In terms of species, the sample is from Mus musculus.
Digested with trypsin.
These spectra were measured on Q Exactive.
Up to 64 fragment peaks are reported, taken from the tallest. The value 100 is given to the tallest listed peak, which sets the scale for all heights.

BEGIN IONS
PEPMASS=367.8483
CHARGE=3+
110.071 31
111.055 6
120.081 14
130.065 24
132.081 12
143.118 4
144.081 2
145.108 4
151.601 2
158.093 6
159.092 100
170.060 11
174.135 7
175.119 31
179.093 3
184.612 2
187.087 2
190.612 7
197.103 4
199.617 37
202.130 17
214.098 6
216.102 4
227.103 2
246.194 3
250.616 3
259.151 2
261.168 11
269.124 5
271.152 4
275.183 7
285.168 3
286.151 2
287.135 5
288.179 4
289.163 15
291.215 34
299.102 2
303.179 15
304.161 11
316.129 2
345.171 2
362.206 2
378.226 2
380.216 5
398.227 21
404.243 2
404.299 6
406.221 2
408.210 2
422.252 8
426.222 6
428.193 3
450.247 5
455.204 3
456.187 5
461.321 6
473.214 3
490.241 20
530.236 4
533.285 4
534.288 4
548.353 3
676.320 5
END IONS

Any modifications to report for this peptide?
Yes, the following: an iTRAQ 4-plex tag on the N-terminus.

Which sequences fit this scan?
(+144.10)-GSHWWER (prob. 99%)

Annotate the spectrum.
175.119 (y1); 304.161 (y2); 490.241 (y3); 676.320 (y4); 202.130 (b1); 289.163 (b2); 426.222 (b3); 158.093 (y1-NH3); 286.151 (y2-H2O); 287.135 (y2-NH3); 473.214 (y3-NH3); 271.152 (b2-H2O); 408.210 (b3-H2O); 174.135 (a1); 261.168 (a2); 398.227 (a3); 316.129 (internal WE); 110.071 (H immonium); 159.092 (W immonium); 145.108 (tag ion)